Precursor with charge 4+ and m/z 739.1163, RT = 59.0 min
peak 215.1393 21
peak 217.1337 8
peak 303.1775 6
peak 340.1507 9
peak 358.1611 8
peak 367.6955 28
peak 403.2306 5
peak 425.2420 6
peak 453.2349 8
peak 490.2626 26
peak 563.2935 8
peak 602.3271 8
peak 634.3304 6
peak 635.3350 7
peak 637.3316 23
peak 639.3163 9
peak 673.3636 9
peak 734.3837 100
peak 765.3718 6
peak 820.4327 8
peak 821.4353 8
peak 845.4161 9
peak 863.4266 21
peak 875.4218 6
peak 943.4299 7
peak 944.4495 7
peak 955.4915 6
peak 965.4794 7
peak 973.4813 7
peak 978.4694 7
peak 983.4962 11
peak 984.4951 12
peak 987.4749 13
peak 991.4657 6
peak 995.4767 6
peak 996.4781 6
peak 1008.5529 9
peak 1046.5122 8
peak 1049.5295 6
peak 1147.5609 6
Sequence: EIDLWQSHPPKPEAFESVEPFSIDR (prob. 90%)
Modifications: none | Intensity explained: 63% | Bonds covered: 8 of 24 | Protein match: YqcC family protein (GPY51_12850, A0A6L9JPR3) | Position in protein: 20-44
Fragment annotation: y3+ +IDR (403.2306); y4+ +S (490.2626); y5+ +F (637.3316); y6+ +P (734.3837); y6++ (367.6955); y7+ +E (863.4266); y9+ +SV (1049.5295); b3+ +EID (358.1611); b17++ (996.4781); y7-H2O+ (845.4161); b3-H2O+ (340.1507); b4-H2O+ (453.2349); b5-H2O+ (639.3163); b8-H2O+ (991.4657); b17-H2O++ (987.4749); a2+ (215.1393)

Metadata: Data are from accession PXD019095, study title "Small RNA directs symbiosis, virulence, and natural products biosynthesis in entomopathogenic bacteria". In terms of species, the sample is from Photorhabdus laumondii. Cleaved with trypsin. The data come from Q Exactive.